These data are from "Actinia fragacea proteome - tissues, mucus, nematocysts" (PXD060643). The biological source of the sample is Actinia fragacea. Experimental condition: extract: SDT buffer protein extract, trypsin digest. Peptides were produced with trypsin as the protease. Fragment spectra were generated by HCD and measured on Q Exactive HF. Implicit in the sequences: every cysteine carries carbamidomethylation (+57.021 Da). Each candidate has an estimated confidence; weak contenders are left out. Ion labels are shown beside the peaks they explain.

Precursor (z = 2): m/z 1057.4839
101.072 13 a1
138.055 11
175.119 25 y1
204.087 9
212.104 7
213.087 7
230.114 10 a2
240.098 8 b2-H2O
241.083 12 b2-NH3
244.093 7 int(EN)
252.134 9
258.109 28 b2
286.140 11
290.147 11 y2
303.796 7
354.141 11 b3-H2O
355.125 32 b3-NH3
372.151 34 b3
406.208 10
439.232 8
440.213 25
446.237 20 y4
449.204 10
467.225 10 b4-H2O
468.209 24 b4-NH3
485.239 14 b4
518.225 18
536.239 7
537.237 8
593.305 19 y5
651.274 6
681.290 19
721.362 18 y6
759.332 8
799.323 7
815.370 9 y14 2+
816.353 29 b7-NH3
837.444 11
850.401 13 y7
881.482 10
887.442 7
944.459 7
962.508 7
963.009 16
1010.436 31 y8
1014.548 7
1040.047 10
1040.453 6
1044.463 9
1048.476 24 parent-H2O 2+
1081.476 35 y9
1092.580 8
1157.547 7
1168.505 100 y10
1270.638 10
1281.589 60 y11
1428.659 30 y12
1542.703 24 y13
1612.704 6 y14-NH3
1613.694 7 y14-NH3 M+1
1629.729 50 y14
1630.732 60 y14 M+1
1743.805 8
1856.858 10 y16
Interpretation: QENISNFLSACEQFGVDR, 99%
Mods: only the fixed ones | Chemical formula: C89H136N26O32S | Theoretical neutral mass: 2112.9535 Da | Precursor mass error: -0.1 ppm | Explained intensity: 72% | Bonds covered: 15 of 17 | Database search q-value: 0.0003 | Source protein: Myophilin-like isoform X1 (LOC116302598, A0A6P8IMJ4) | Position in protein: 90-107 | Measured neutral mass: 2112.953 Da | Termini: one end was not made by the enzyme